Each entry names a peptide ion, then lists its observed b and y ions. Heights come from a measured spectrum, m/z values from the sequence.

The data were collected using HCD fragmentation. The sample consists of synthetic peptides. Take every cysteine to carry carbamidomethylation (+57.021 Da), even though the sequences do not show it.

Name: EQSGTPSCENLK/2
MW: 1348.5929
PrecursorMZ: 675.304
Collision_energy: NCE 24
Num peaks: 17
147.11 30 y(1)
258.11 120 b(2)
260.20 10 y(2)
345.14 20 b(3)
374.24 20 y(3)
424.20 120 y(7)(2+)
474.73 20 y(8)(2+)
503.21 50 b(5)
503.28 20 y(4)
546.75 20 y(10)(2+)
610.78 10 y(11)(2+)
663.31 40 y(5)
750.35 50 y(6)
847.40 999 y(7)
948.45 60 y(8)
1005.47 100 y(9)
1092.50 290 y(10)

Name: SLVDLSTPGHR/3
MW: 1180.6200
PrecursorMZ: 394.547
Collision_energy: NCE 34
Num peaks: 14
175.12 240 y(1)
201.12 729 b(2)
233.63 210 y(4)(2+)
284.15 60 y(5)(2+)
300.19 20 b(3)
312.18 60 y(2)
369.20 200 y(3)
384.21 10 y(7)(2+)
415.22 50 b(4)
466.25 999 y(4)
567.30 180 y(5)
654.33 509 y(6)
767.42 160 y(7)
882.44 140 y(8)

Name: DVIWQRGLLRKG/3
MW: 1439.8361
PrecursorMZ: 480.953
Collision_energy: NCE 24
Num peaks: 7
215.10 190 b(2)
328.19 40 b(3)
400.27 20 y(7)(2+)
464.30 100 y(8)(2+)
473.32 10 y(4)
557.34 589 y(9)(2+)
613.88 999 y(10)(2+)